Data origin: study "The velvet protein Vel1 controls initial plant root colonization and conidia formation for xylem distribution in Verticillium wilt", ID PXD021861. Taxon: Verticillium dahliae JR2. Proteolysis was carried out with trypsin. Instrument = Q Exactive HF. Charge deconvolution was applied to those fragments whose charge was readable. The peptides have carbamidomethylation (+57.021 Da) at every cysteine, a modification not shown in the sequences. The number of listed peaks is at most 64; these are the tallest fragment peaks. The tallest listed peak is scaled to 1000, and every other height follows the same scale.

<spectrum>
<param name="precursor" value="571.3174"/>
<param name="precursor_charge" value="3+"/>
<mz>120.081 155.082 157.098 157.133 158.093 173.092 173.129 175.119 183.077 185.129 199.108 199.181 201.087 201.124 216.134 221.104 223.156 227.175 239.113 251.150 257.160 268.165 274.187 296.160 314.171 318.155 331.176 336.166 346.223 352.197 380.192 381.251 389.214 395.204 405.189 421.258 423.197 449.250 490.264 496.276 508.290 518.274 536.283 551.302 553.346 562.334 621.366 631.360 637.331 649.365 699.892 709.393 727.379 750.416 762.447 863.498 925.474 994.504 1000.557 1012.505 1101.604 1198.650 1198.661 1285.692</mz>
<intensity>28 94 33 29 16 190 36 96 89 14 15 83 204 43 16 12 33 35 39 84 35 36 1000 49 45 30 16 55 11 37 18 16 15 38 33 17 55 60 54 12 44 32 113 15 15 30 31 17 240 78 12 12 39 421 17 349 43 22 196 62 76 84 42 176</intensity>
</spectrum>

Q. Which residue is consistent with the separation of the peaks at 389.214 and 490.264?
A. For a gap of 101.050, the match is threonine (T), with residue mass 101.048.

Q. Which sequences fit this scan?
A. EALLSPTHLLFTDVR
ID confidence: almost certain

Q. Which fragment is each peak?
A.
- Imm-F, 120.081
- AL-CO internal, 157.133
- y1-NH3, 158.093
- a2, 173.092
- LS-CO internal, 173.129
- y1, 175.119
- b2-H2O, 183.077
- AL internal, 185.129
- PT internal, 199.108
- LL-CO internal, 199.181
- b2, 201.087
- LS internal, 201.124
- TH-H2O internal, 221.104
- HL-CO internal, 223.156
- LL internal, 227.175
- TH internal, 239.113
- HL internal, 251.150
- y2-NH3, 257.160
- y2, 274.187
- b3-H2O, 296.160
- b3, 314.171
- PTH-H2O internal, 318.155
- PTH internal, 336.166
- THL internal, 352.197
- y3, 389.214
- SPTH internal, 423.197
- PTHL internal, 449.250
- y4, 490.264
- b5-H2O, 496.276
- y9++, 551.302
- PTHLL internal, 562.334
- y5, 637.331
- y12++, 699.892
- y6, 750.416
- y7, 863.498
- y8, 1000.557
- y9, 1101.604
- y10, 1198.661
- y11, 1285.692

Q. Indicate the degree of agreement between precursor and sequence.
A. Since the calculated m/z is 571.3174, the error works out to -0.1 ppm.